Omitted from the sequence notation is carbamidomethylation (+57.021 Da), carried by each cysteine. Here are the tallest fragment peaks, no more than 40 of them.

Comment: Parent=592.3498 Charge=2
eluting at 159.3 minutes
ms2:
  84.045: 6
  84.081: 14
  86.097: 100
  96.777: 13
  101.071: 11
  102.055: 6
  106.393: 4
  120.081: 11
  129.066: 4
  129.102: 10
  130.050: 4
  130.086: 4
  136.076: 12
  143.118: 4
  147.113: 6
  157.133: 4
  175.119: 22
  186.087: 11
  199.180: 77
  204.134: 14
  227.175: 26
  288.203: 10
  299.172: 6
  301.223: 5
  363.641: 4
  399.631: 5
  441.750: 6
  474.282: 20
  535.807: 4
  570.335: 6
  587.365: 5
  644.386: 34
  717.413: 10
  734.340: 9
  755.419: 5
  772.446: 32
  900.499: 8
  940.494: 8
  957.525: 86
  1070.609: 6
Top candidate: LLGQQGLWIR, probability 0.99
Mods: none
Explained intensity: 77%
Residues whose order the peaks leave open: none
Fragment assignments: 86.097 [imm(L/I)] | 957.525 [y8+] | 199.180 [a2+] | 644.386 [y5+] | 772.446 [y6+] | 227.175 [b2+] | 175.119 [y1+] | 474.282 [y3+] | 101.071 [imm(Q)] | 186.087 [int. GQ] | 288.203 [y2+] | 900.499 [y7+] | 940.494 [y8-NH3+] | 570.335 [y4-NH3+] | 84.045 [imm(Q-NH3)] | 1070.609 [y9+] | 299.172 [int. LGQ] | 755.419 [y6-NH3+] | 587.365 [y4+] | 535.807 [y9++]

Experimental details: Digestion: trypsin. Recorded with HCD fragmentation (instrument: Q Exactive).